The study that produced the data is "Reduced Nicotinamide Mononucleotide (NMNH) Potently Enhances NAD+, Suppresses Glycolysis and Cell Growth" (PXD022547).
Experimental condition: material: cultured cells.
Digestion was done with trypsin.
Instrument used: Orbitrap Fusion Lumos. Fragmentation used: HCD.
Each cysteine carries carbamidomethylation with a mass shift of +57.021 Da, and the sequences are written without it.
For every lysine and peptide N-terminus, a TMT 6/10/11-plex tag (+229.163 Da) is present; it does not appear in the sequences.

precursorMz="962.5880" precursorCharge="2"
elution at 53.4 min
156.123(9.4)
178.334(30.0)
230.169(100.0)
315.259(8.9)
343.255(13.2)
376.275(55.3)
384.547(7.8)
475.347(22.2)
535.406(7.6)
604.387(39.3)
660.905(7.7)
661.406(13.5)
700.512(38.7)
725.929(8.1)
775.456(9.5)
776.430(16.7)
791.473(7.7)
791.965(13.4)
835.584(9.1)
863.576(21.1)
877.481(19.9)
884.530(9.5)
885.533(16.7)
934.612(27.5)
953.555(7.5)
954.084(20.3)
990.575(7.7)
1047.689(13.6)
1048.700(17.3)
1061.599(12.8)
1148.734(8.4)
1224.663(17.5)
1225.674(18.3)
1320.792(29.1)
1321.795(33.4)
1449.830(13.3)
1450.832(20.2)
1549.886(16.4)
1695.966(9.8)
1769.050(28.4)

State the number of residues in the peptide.
Residue count: 11.

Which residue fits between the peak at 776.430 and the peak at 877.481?
With a residue mass of 101.048, threonine (T) matches the gap of 101.051.

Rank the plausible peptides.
{"LKYALTGDEVK": 0.99}

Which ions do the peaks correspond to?
cleaved tag	230.169
a1	315.259
b1	343.255
y1	376.275
y2	475.347
y3	604.387
b8(2+)	660.905
b2	700.512
y5	776.430
y10(2+)	791.473
a3	835.584
b3	863.576
y6	877.481
b4	934.612
p-NH3(2+)	954.084
y7	990.575
b5	1047.689
b5 iso1	1048.700
y8	1061.599
b6	1148.734
y9	1224.663
y9 iso1	1225.674
b8	1320.792
b8 iso1	1321.795
b9	1449.830
b9 iso1	1450.832